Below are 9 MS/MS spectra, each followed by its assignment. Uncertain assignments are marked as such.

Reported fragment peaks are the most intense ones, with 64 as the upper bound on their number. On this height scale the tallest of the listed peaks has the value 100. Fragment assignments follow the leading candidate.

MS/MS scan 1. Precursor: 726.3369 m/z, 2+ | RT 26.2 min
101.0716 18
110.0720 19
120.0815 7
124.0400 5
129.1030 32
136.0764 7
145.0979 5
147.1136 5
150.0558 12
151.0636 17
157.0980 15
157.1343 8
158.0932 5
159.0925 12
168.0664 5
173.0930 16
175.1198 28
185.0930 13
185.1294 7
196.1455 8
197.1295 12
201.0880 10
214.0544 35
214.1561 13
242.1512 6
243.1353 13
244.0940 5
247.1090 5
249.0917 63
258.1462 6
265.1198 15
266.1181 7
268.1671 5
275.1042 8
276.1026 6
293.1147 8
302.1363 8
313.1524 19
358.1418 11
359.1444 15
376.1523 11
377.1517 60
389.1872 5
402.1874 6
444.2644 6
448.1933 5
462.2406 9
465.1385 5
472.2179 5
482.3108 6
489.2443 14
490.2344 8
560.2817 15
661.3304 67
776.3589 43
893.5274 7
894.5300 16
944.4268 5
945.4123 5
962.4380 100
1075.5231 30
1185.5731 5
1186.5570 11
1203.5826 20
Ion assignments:
| m/z | ion |
|---|---|
| 175.1198 | y1+ +R |
| 489.2443 | y4+ +GQE |
| 560.2817 | y5+ +A |
| 661.3304 | y6+ +T |
| 776.3589 | y7+ +D |
| 962.4380 | y8+ +W |
| 1075.5231 | y9+ +I |
| 1203.5826 | y10+ +Q |
| 249.0917 | b2+ +TM[Oxidation] |
| 377.1517 | b3+ +Q |
| 490.2344 | b4+ +I |
| 158.0932 | y1-NH3+ |
| 944.4268 | y8-H2O+ |
| 1185.5731 | y10-H2O+ |
| 1186.5570 | y10-NH3+ |
| 185.0930 | b2-CH4SO+ |
| 313.1524 | b3-CH4SO+ |
| 359.1444 | b3-H2O+ |
| 945.4123 | b8-H2O+ |
| 462.2406 | a4+ |
| 145.0979 | internal TA-CO |
| 173.0930 | internal TA |
| 214.1561 | internal QI-CO |
| 242.1512 | internal QI |
| 276.1026 | internal M[Oxidation]Q |
| 389.1872 | internal M[Oxidation]QI |
| 101.0716 | imm. Q |
| 159.0925 | imm. W |
Peptide candidates: {"TM[Oxidation]QIWDTAGQER": 0.99}
Elemental formula: C60H94N18O22S
Monoisotopic mass: 1450.6511 Da

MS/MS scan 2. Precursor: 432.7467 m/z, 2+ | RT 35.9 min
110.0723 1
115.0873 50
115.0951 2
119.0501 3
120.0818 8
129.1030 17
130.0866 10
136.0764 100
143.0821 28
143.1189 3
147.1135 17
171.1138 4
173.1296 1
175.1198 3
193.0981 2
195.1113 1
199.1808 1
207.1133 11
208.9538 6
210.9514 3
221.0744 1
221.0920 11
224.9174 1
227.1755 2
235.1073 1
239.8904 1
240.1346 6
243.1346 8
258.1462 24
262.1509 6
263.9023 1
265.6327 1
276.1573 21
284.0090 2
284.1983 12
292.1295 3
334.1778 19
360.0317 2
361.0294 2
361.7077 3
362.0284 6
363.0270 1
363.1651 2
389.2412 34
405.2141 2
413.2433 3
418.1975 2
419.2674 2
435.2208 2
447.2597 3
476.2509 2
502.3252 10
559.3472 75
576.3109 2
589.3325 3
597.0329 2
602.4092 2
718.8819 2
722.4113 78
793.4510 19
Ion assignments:
| m/z | ion |
|---|---|
| 147.1135 | y1+ +K |
| 276.1573 | y2+ +E |
| 389.2412 | y3+ +L |
| 502.3252 | y4+ +I |
| 559.3472 | y5+ +G |
| 722.4113 | y6+ +Y |
| 361.7077 | y6++ |
| 793.4510 | y7+ +A |
| 143.0821 | b2+ +AA |
| 363.1651 | b4+ +YG |
| 476.2509 | b5+ +I |
| 589.3325 | b6+ +L |
| 129.1030 | y1-H2O+ |
| 130.0866 | y1-NH3+ |
| 258.1462 | y2-H2O+ |
| 115.0873 | a2+ |
| 143.1189 | internal GI-CO |
| 171.1138 | internal GI |
| 193.0981 | internal YG-CO |
| 199.1808 | internal IL-CO |
| 207.1133 | internal AY-CO |
| 221.0920 | internal YG |
| 227.1755 | internal IL |
| 235.1073 | internal AY |
| 243.1346 | internal LE |
| 284.1983 | internal GIL |
| 292.1295 | internal AYG |
| 334.1778 | internal YGI |
| 405.2141 | internal AYGI |
| 413.2433 | internal GILE |
| 447.2597 | internal YGIL |
| 136.0764 | imm. Y |
Peptide candidates: {"AAYGILEK": 0.99}
Elemental formula: C40H65N9O12
Monoisotopic mass: 863.4753 Da
Protein: COP9 signalosome complex subunit 4 (COPS4, Q9BT78)
Position in protein: 259-266

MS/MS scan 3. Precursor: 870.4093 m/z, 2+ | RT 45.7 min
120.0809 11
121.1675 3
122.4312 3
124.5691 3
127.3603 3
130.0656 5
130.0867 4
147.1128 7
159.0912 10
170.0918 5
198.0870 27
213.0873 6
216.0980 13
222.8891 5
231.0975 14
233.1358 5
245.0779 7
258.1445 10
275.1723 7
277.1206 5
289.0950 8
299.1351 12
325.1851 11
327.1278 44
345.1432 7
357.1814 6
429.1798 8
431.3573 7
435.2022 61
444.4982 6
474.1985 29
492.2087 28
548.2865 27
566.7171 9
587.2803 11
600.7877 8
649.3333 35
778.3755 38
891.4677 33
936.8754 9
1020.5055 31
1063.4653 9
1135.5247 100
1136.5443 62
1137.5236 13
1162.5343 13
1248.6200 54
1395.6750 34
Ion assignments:
| m/z | ion |
|---|---|
| 147.1128 | y1+ +K |
| 275.1723 | y2+ +Q |
| 435.2022 | y3+ +C[Carbamidomethyl] |
| 548.2865 | y4+ +L |
| 649.3333 | y5+ +T |
| 778.3755 | y6+ +E |
| 891.4677 | y7+ +L |
| 1020.5055 | y8+ +E |
| 1135.5247 | y9+ +D |
| 1248.6200 | y10+ +I |
| 1395.6750 | y11+ +F |
| 216.0980 | b3+ +GGT |
| 345.1432 | b4+ +E |
| 492.2087 | b5+ +F |
| 130.0867 | y1-NH3+ |
| 258.1445 | y2-NH3+ |
| 198.0870 | b3-H2O+ |
| 327.1278 | b4-H2O+ |
| 474.1985 | b5-H2O+ |
| 587.2803 | b6-H2O+ |
| 213.0873 | internal TE-H2O |
| 231.0975 | internal TE |
| 245.0779 | internal DE |
| 277.1206 | internal EF |
| 289.0950 | internal C[Carbamidomethyl]Q |
| 120.0809 | imm. F |
Peptide candidates: {"GGTEFIDELETLC[Carbamidomethyl]QK": 0.99}
Elemental formula: C74H118N18O28S
Monoisotopic mass: 1738.8084 Da
Protein: Serine hydroxymethyltransferase, cytosolic (SHMT1, P34896)
Position in protein: 84-98

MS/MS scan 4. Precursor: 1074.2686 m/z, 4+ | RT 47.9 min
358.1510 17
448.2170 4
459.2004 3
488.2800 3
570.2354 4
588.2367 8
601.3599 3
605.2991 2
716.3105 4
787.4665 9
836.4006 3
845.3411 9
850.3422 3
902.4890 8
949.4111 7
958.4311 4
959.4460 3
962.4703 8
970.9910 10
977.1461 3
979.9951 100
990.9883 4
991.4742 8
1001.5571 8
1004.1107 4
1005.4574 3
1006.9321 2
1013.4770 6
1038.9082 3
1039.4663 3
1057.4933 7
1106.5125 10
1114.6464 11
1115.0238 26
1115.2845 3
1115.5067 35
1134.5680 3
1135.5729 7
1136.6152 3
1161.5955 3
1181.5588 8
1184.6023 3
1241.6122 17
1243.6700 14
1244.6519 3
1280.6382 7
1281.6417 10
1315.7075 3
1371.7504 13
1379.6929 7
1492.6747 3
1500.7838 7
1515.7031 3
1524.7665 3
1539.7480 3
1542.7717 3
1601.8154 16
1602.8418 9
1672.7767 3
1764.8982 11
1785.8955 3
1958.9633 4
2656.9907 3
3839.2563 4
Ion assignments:
| m/z | ion |
|---|---|
| 488.2800 | y4+ |
| 601.3599 | y5+ +L |
| 787.4665 | y7+ +SV |
| 902.4890 | y8+ +D |
| 1001.5571 | y9+ +V |
| 1114.6464 | y10+ +L |
| 1243.6700 | y11+ +E |
| 1371.7504 | y13+ +GA |
| 1500.7838 | y14+ +E |
| 1601.8154 | y15+ +T |
| 1764.8982 | y16+ +Y |
| 1958.9633 | y18+ +GH |
| 979.9951 | y18++ |
| 1379.6929 | y26++ |
| 1515.7031 | y29++ +GQS |
| 970.9910 | y18-H2O++ |
| 358.1510 | internal GHY |
Peptide candidates: {"QIFRPDNFVFGQSGAGN[Deamidated]NWAKGHYTEGAELVDSVLDVVR": 0.20, "QIFRPDNFVFGQSGAGNN[Deamidated]WAKGHYTEGAELVDSVLDVVR": 0.20, "QIFRPDNFVFGQSGAGNNWAKGHYTEGAELVDSVLDVVR as its M+1 isotope": 0.20, "QIFRPDNFVFGQ[Deamidated]SGAGNNWAKGHYTEGAELVDSVLDVVR": 0.15}

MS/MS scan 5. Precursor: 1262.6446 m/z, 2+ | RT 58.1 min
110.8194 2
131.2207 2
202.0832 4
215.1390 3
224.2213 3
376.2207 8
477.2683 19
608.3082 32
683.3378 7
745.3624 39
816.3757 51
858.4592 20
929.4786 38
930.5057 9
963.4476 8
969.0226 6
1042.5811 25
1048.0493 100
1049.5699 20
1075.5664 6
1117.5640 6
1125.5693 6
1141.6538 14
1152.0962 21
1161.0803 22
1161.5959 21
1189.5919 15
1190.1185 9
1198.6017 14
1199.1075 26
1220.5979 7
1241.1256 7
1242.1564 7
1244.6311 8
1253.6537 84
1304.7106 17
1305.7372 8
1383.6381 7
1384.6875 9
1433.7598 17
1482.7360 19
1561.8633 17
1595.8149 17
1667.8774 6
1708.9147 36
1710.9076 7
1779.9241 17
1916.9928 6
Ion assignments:
| m/z | ion |
|---|---|
| 376.2207 | y4+ |
| 477.2683 | y5+ +T |
| 608.3082 | y6+ +M |
| 745.3624 | y7+ +H |
| 858.4592 | y8+ +L |
| 929.4786 | y9+ +A |
| 1042.5811 | y10+ +I |
| 1141.6538 | y11+ +V |
| 1304.7106 | y12+ +Y |
| 1433.7598 | y13+ +E |
| 1561.8633 | y14+ +K |
| 1708.9147 | y15+ +F |
| 969.0226 | y17++ +LD |
| 1048.0493 | y19++ +GT |
| 202.0832 | b2+ +SN |
| 816.3757 | b8+ |
| 963.4476 | b9+ +F |
| 1220.5979 | b11+ +KE |
| 1383.6381 | b12+ +Y |
| 1482.7360 | b13+ +V |
| 1595.8149 | b14+ +I |
| 1779.9241 | b16+ +AL |
| 1916.9928 | b17+ +H |
| 1125.5693 | b20++ +MTT |
| 1161.0803 | b21++ +A |
| 1189.5919 | b22++ +G |
| 683.3378 | b7-H2O+ |
| 1152.0962 | b21-H2O++ |
| 1253.6537 | parent-H2O++ |
| 215.1390 | internal TL |
Peptide candidates: {"SNLDGTLDFKEYVIALHMTTAGK": 0.99}
Elemental formula: C112H178N28O36S
Monoisotopic mass: 2523.2679 Da
Protein: Recoverin (RCVRN, P35243)
Position in protein: 75-97

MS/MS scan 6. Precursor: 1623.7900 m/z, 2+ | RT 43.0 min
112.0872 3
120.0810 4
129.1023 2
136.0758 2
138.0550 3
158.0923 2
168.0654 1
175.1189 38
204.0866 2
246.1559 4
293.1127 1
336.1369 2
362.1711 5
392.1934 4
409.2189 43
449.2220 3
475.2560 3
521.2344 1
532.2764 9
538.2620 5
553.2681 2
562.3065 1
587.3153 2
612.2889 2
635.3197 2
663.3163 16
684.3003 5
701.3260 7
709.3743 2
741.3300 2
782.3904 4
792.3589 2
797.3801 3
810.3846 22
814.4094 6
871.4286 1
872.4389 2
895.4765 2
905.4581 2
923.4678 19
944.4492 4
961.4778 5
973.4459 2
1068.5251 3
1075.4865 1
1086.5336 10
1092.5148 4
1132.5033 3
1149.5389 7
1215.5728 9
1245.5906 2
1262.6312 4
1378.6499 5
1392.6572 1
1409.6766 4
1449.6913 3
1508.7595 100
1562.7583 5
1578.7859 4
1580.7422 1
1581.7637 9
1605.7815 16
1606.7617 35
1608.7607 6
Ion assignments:
| m/z | ion |
|---|---|
| 175.1189 | y1+ +R |
| 246.1559 | y2+ +A |
| 409.2189 | y3+ +Y |
| 538.2620 | y4+ +E |
| 701.3260 | y5+ +Y |
| 814.4094 | y6+ +L |
| 961.4778 | y7+ +F |
| 1092.5148 | y8+ +M |
| 1149.5389 | y9+ +G |
| 1262.6312 | y10+ +L |
| 1508.7595 | y12+ +VF |
| 158.0923 | y1-NH3+ |
| 392.1934 | y3-NH3+ |
| 521.2344 | y4-NH3+ |
| 684.3003 | y5-NH3+ |
| 797.3801 | y6-NH3+ |
| 944.4492 | y7-NH3+ |
| 1075.4865 | y8-NH3+ |
| 1132.5033 | y9-NH3+ |
| 1245.5906 | y10-NH3+ |
| 1392.6572 | y11-NH3+ |
| 1606.7617 | y13-NH3+ |
| 1068.5251 | b19-H2O++ |
| 293.1127 | internal YE |
| 336.1369 | internal GMF |
| 362.1711 | internal DVF |
| 449.2220 | internal FLGM |
| 475.2560 | internal DVFL |
| 553.2681 | internal FLYE |
| 112.0872 | imm. R-NH3 |
| 120.0810 | imm. F |
| 136.0758 | imm. Y |
Peptide candidates: {"VESKDVC[Carbamidomethyl]KNYAEAKDVFLGMFLYEYAR as its M+1 isotope": 0.90}
Elemental formula: C147H221N35O44S2
Monoisotopic mass: 3244.5573 Da
Protein: Albumin (ALB, P02768)
Position in protein: 334-360

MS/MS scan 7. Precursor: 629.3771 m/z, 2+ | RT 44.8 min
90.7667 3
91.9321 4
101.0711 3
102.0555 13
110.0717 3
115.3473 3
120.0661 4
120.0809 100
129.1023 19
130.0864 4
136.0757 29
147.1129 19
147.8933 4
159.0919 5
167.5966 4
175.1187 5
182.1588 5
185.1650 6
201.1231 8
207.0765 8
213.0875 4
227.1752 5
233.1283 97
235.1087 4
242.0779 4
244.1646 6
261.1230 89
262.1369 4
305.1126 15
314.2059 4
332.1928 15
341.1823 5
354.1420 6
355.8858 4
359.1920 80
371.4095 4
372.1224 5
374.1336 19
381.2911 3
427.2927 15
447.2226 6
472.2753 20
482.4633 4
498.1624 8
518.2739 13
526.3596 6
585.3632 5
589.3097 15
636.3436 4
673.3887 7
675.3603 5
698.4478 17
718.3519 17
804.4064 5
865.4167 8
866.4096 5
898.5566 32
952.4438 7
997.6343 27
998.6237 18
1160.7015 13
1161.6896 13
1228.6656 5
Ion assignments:
| m/z | ion |
|---|---|
| 147.1129 | y1+ +K |
| 262.1369 | y2+ +D |
| 359.1920 | y3+ +P |
| 472.2753 | y4+ +L |
| 585.3632 | y5+ +L |
| 698.4478 | y6+ +L |
| 898.5566 | y8+ +SL |
| 997.6343 | y9+ +V |
| 1160.7015 | y10+ +Y |
| 261.1230 | b2+ +PY |
| 447.2226 | b4+ +VS |
| 673.3887 | b6+ +LL |
| 129.1023 | y1-H2O+ |
| 130.0864 | y1-NH3+ |
| 341.1823 | y3-H2O+ |
| 233.1283 | a2+ |
| 332.1928 | a3+ |
| 201.1231 | internal SL |
| 213.0875 | internal PD |
| 227.1752 | internal LL |
| 314.2059 | internal SLL |
| 427.2927 | internal SLLL |
| 136.0757 | imm. Y |
Peptide candidates: {"PYVSLLLLPDK": 0.99}
Elemental formula: C61H100N12O16
Monoisotopic mass: 1256.7380 Da
Protein: Extended synaptotagmin-1 (ESYT1, Q9BSJ8)
Position in protein: 1008-1018

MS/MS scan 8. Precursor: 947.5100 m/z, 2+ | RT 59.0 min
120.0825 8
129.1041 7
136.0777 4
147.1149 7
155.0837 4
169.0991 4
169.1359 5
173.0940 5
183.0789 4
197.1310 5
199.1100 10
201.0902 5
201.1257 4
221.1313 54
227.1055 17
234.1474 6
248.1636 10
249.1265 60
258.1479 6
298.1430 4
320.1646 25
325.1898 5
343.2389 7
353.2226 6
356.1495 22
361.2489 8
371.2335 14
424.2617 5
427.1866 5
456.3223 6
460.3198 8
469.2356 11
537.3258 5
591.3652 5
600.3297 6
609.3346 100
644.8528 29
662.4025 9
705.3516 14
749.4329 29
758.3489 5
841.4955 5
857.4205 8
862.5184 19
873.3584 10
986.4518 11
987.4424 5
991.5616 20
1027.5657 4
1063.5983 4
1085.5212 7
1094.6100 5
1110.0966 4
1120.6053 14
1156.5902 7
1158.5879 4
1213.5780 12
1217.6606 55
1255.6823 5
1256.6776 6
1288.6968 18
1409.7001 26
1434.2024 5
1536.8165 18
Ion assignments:
| m/z | ion |
|---|---|
| 147.1149 | y1+ +K |
| 248.1636 | y2+ +T |
| 361.2489 | y3+ +L |
| 460.3198 | y4+ +V |
| 591.3652 | y5+ +M |
| 662.4025 | y6+ +A |
| 749.4329 | y7+ +S |
| 862.5184 | y8+ +I |
| 991.5616 | y9+ +E |
| 1120.6053 | y10+ +E |
| 1217.6606 | y11+ +P |
| 609.3346 | y11++ |
| 1288.6968 | y12+ +A |
| 644.8528 | y12++ |
| 1536.8165 | y14+ +TF |
| 129.1041 | y1-H2O+ |
| 343.2389 | y3-H2O+ |
| 600.3297 | y11-H2O++ |
| 169.0991 | internal AP |
| 199.1100 | internal PE-CO |
| 201.1257 | internal IS |
| 221.1313 | internal TF-CO |
| 227.1055 | internal PE |
| 249.1265 | internal TF |
| 298.1430 | internal APE |
| 320.1646 | internal TFA |
| 356.1495 | internal PEE |
| 427.1866 | internal APEE |
| 469.2356 | internal PEEI |
| 120.0825 | imm. F |
Peptide candidates: {"QTKTFAPEEISAMVLTK": 0.99}
Elemental formula: C84H140N20O27S
Monoisotopic mass: 1892.9918 Da
Protein: Endoplasmic reticulum chaperone BiP (HSPA5, P11021)
Position in protein: 136-152

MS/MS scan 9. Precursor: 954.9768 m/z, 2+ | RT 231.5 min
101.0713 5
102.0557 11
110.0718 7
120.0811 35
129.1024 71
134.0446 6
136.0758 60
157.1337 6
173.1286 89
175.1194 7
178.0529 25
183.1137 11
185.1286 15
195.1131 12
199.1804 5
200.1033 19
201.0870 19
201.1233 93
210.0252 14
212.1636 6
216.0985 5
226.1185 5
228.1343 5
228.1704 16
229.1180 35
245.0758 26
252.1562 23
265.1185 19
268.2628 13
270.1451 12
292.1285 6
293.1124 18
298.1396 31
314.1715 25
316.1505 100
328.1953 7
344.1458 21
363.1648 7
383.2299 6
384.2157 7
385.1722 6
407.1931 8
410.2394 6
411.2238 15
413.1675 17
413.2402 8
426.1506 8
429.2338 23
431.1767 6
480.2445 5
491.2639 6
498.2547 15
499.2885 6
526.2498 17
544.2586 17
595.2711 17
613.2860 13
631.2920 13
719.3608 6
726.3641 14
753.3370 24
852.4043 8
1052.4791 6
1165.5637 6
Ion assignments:
| m/z | ion |
|---|---|
| 134.0446 | y1+ +D |
| 426.1506 | y3+ +YE |
| 753.3370 | y6+ +KAQ |
| 852.4043 | y7+ +V |
| 1052.4791 | y9+ +AE |
| 1165.5637 | y10+ +I |
| 201.1233 | b2+ +SL |
| 316.1505 | b3+ +D |
| 429.2338 | b4+ +L |
| 544.2586 | b5+ +D |
| 631.2920 | b6+ +S |
| 245.0758 | y2-H2O+ |
| 183.1137 | b2-H2O+ |
| 298.1396 | b3-H2O+ |
| 411.2238 | b4-H2O+ |
| 526.2498 | b5-H2O+ |
| 613.2860 | b6-H2O+ |
| 726.3641 | b7-H2O+ |
| 173.1286 | a2+ |
| 157.1337 | internal IA-CO |
| 185.1286 | internal IA |
| 200.1033 | internal AQ |
| 201.0870 | internal AE |
| 228.1704 | internal VK |
| 229.1180 | internal LD |
| 265.1185 | internal YE-CO |
| 292.1285 | internal QY |
| 293.1124 | internal YE |
| 314.1715 | internal IAE |
| 328.1953 | internal KAQ |
| 344.1458 | internal DLD |
| 363.1648 | internal AQY |
| 413.2402 | internal IAEV |
| 431.1767 | internal DLDS |
| 491.2639 | internal KAQY |
| 101.0713 | imm. Q |
| 102.0557 | imm. E |
| 136.0758 | imm. Y |
Peptide candidates: {"SLDLDSIIAEVKAQYED": 0.99}
Elemental formula: C83H133N19O32
Monoisotopic mass: 1907.9364 Da
Protein: Keratin, type II cytoskeletal 1 (KRT1, P04264)
Position in protein: 344-360

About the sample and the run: The sample was obtained from Homo sapiens. Fragmentation was carried out by HCD.